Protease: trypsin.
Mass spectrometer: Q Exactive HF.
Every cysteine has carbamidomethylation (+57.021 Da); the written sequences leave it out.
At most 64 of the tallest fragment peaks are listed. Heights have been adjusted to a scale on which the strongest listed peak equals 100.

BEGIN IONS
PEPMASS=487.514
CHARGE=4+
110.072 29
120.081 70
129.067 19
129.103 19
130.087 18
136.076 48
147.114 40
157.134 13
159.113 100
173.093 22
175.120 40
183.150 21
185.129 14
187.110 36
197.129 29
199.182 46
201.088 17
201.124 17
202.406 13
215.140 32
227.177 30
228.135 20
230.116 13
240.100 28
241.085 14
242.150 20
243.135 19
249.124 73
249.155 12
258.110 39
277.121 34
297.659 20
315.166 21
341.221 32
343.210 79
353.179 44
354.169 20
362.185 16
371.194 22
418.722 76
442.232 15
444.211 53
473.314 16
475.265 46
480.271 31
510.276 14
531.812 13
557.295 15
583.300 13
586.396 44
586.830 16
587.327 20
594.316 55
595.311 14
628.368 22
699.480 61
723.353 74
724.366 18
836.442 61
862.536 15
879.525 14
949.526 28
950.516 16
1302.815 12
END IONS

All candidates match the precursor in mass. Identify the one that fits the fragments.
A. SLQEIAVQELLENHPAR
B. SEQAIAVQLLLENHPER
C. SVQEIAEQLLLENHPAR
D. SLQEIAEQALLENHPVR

Option C: SVQEIAEQLLLENHPAR.

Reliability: 99%
Interpreted peaks: {"y1 +R": 175.120, "y3 +PA": 343.210, "y4 +H": 480.271, "y5 +N": 594.316, "y5 2+": 297.659, "y6 +E": 723.353, "y6 2+": 362.185, "y7 +L": 836.442, "y7 2+": 418.722, "y8 +L": 949.526, "y8 2+": 475.265, "y9 2+ +L": 531.812, "b2 +SV": 187.110, "b3 +Q": 315.166, "b4 +E": 444.211, "b5 +I": 557.295, "y6-H2O 2+": 353.179, "y10-H2O 2+": 586.830, "y10-NH3 2+": 587.327, "a2": 159.113, "IA-CO internal": 157.134, "AE-CO internal": 173.093, "IA internal": 185.129, "LL-CO internal": 199.182, "AE internal": 201.088, "EI-CO internal": 215.140, "LL internal": 227.177, "VQ internal": 228.135, "QE-CO internal": 230.116, "QE-H2O internal": 240.100, "QL internal": 242.150, "EI internal": 243.135, "QE internal": 258.110, "QEI internal": 371.194, "QEIA internal": 442.232, "imm. H": 110.072}